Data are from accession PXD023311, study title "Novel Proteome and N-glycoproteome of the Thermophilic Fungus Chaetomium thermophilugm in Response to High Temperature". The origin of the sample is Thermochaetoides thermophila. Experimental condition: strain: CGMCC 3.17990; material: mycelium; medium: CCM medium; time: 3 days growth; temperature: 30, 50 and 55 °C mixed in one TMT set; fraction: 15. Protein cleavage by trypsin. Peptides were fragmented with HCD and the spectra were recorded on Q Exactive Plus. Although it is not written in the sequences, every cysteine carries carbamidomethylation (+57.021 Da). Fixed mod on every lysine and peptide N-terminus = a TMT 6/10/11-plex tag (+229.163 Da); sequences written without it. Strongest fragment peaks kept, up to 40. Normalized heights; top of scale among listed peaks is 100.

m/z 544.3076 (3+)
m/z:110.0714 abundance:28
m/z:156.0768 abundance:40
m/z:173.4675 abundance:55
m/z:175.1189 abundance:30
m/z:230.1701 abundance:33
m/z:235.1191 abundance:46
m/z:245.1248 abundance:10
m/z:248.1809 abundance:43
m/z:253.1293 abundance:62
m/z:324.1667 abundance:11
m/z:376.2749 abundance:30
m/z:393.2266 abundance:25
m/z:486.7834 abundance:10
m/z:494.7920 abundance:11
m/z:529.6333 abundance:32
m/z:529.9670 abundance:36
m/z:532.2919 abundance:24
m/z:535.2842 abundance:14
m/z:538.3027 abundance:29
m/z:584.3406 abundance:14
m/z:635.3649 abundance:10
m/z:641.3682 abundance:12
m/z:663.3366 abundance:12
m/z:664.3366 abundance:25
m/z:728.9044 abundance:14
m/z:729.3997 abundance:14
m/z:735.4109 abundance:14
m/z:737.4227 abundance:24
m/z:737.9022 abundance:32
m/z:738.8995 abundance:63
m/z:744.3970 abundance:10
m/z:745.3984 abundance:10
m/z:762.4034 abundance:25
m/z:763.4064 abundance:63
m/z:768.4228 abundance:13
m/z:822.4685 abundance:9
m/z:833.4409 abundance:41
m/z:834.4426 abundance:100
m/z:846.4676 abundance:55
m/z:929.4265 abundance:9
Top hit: TNSPRPTIATTSR
ID confidence: probable
Chemical formula: C65[13C]4H120N21[15N]O23 | Explained intensity: 24% | Species: Chaetomium thermophilum
Matched peaks: 175.1189 y1, 535.2842 y5, 846.4676 y8, 532.2919 b3, 393.2266 b5^2, 584.3406 b9^2, 728.9044 b12^2, 245.1248 y2-NH3, 768.4228 b5-NH3, 538.3027 p-H2O^3, 230.1701 cleaved tag, 729.3997 b12^2 isotope